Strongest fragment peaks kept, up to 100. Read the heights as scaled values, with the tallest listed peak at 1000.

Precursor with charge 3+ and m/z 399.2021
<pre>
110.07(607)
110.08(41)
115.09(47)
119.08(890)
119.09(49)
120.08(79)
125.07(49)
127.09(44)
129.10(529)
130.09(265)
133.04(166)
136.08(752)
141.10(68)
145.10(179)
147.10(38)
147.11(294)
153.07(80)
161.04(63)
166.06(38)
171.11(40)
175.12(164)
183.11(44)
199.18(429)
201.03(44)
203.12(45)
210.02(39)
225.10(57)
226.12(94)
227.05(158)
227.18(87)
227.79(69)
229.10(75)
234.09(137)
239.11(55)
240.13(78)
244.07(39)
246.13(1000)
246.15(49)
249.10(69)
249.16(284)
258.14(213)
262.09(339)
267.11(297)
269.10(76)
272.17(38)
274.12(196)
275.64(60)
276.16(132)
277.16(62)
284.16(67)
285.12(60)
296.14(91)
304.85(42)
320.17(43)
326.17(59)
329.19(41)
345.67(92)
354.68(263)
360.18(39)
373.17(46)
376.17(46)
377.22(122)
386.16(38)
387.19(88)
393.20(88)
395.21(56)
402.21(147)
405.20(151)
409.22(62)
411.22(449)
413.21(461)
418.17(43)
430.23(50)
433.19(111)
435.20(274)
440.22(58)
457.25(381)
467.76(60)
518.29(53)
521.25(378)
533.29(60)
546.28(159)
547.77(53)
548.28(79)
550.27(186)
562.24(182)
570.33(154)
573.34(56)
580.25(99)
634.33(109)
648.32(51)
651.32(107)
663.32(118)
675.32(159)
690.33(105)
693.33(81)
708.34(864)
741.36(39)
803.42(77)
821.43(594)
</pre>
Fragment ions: 147.11 y1 +K; 276.16 y2 +E; 413.21 y3 +H; 550.27 y4 +H; 275.64 y4++; 651.32 y5 +T; 326.17 y5++; 708.34 y6 +G; 354.68 y6++; 821.43 y7 +L; 411.22 y7++; 467.76 y8++ +I; 547.77 y9++ +C(+57.02); 262.09 b2 +TC(+57.02); 129.10 y1-H2O; 130.09 y1-NH3; 258.14 y2-H2O; 395.21 y3-H2O; 690.33 y6-H2O; 345.67 y6-H2O++; 803.42 y7-H2O; 402.21 y7-H2O++; 244.07 b2-H2O; 234.09 a2; 393.20 precursor-H2O+++; 296.14 int. GTH; 433.19 int. GTHH; 110.07 immonium H; 133.04 immonium C(cam)
Best hit: TC(+57.02)ILGTHHEK
Confidence: firm, 99%
Alternatives: -
Modified residues: carbamidomethylation on C2 | Monoisotopic mass: 1194.5815 Da | Share of listed intensity explained: 41% | Bond coverage: 9 of 9 | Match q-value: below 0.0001 | Source protein: Huntingtin-interacting protein 1 (Hip1, Q8VD75) | Residues: 62-71 | Organism: Mus musculus | Stretches of unproven order: none

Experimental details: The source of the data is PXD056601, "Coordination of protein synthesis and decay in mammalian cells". The sample comes from Mus musculus. FASP digestion (TCEP reduction, iodoacetamide alkylation, trypsin/LysC), C18 StageTip desalting; nanoLC on 50 cm C18 column, 150 min gradient, Orbitrap Exploris 480, data-dependent HCD acquisition, label-free quantification. The digestion used trypsin. Note that the data were acquired on Orbitrap Exploris 480 with HCD fragmentation.